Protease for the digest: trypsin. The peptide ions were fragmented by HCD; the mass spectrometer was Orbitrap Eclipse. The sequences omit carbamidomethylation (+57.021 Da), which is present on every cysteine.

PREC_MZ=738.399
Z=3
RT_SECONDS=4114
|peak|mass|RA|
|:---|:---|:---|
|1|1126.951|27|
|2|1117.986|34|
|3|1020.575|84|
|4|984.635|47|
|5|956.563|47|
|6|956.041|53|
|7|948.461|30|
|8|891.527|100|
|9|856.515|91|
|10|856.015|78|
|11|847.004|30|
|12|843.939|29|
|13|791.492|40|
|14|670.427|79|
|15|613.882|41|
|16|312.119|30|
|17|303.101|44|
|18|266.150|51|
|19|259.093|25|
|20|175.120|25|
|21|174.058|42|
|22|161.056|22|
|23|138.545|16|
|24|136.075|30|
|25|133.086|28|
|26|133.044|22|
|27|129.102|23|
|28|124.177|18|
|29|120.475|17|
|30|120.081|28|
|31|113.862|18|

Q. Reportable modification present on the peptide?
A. Yes. Modification(s): acetylation on the N-terminus.

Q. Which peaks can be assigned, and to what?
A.
m/z 175.120: y1+ +R
m/z 984.635: y9+
m/z 613.882: y11++ +LE
m/z 670.427: y12++ +L
m/z 791.492: y14++ +EL
m/z 856.015: y15++ +E
m/z 891.527: y16++ +A
m/z 956.041: y17++ +E
m/z 1020.575: y18++ +E
m/z 174.058: b1+ +(ac)-M
m/z 303.101: b2+ +E
m/z 847.004: y15-H2O++
m/z 259.093: int. EE
m/z 856.515: y15++ M+1

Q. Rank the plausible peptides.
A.
- (ac)-MEEAEELLLEGKKALQLAR, 0.99

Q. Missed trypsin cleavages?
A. 2, C-terminal to K12 and K13.

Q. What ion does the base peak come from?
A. At m/z 891.527: y16++, corresponding to the last 16 residues (AEELLLEGKKALQLAR), charge 2+.

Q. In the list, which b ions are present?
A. b1 and b2.

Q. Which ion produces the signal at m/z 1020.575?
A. The ion y18++ gives the peak at m/z 1020.575; it corresponds to the last 18 residues (EEAEELLLEGKKALQLAR), charge 2+.